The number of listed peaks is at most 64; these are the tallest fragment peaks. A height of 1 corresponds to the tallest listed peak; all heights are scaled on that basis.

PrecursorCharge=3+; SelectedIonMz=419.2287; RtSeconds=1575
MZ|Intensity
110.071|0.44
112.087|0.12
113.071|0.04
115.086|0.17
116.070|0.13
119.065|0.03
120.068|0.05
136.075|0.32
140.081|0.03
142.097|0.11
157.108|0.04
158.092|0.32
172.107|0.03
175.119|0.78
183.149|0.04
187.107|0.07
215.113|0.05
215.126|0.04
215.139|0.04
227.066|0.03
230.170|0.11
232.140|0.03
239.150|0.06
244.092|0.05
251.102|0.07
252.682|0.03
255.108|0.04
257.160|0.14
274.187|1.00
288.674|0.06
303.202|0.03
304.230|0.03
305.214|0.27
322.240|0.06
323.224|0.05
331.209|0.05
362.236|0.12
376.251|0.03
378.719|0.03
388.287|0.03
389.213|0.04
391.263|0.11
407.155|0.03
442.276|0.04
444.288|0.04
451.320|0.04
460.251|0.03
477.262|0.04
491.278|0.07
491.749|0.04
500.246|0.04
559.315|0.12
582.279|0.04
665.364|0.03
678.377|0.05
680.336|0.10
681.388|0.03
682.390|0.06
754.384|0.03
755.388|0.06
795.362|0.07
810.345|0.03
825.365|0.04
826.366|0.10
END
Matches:
1. (tmtpro)-RDYQDVR, probability 0.99
PTMs: a TMTpro tag on the N-terminus
Elemental formula: C47[13C]7H87N15[15N]2O17
Precursor error: +0.1 ppm
Matched intensity: 55%
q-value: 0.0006
Annotation: 112.087 imm. R-NH3 | 136.075 imm. Y | 157.108 y1-H2O | 158.092 y1-NH3 | 175.119 y1 | 244.092 int QD | 257.160 y2-NH3 | 274.187 y2 | 288.674 b2 2+ | 305.214 cleaved tag | 389.213 y3 | 407.155 int DYQ | 491.749 b5 2+ | 500.246 y4-NH3 | 559.315 b2-NH3 | 680.336 y5 | 795.362 y6

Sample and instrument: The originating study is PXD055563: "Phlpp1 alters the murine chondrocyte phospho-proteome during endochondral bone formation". The sample is from Mus musculus. Sample conditions: material: chondrocytes; extract: total protein (unenriched); fraction: 02. Peptides were generated by digestion with trypsin. Instrument: Orbitrap Fusion Lumos.